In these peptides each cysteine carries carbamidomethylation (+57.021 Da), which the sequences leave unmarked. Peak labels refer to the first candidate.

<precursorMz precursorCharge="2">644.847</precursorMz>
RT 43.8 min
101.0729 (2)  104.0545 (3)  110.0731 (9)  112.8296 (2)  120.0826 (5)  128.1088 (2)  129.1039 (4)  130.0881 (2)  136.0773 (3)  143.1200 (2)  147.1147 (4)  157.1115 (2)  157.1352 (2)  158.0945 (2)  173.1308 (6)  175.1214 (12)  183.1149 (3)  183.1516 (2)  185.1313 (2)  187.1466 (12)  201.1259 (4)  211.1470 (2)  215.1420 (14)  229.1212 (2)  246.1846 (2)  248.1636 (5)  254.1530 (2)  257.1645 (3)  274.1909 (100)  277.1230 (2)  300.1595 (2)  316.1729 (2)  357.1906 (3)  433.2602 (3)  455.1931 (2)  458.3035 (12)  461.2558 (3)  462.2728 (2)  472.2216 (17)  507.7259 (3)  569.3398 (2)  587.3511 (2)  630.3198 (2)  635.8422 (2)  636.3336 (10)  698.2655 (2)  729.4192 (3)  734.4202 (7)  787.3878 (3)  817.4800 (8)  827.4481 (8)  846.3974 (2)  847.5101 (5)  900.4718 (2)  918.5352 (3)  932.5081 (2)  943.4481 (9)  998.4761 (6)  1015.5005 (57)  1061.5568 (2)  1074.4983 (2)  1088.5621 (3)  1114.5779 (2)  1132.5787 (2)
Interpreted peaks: M immonium 104.05 | y1-H2O+ 157.11 | internal AL-CO 157.14 | y1-NH3+ 158.09 | y1+ 175.12 | internal AL 185.13 | internal DI-CO 201.13 | internal DI 229.12 | y2-NH3+ 257.16 | y2+ 274.19 | internal ALD 300.16 | internal IMA 316.17 | b3+ 357.19 | b4-NH3+ 455.19 | b4+ 472.22 | p-H2O++ 635.84 | p-NH3++ 636.33 | b7+ 787.39 | b8+ 900.47 | b9-NH3+ 998.48 | b9+ 1015.50 | b10+ 1114.58 | y10+ 1132.58
Top candidate: RAEDIMALDVR, 99%
Modified residues: none
Molecular formula: C53H93N17O18S
Backbone bonds with an ion: 7 of 10
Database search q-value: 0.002
Observed mass: 1287.679 Da

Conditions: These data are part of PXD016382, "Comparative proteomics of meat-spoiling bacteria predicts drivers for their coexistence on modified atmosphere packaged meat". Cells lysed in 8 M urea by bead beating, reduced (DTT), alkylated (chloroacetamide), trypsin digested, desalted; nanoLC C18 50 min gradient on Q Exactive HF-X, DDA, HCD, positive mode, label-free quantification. Digestion enzyme: trypsin. Fragmentation: HCD; instrument: Q Exactive HF-X.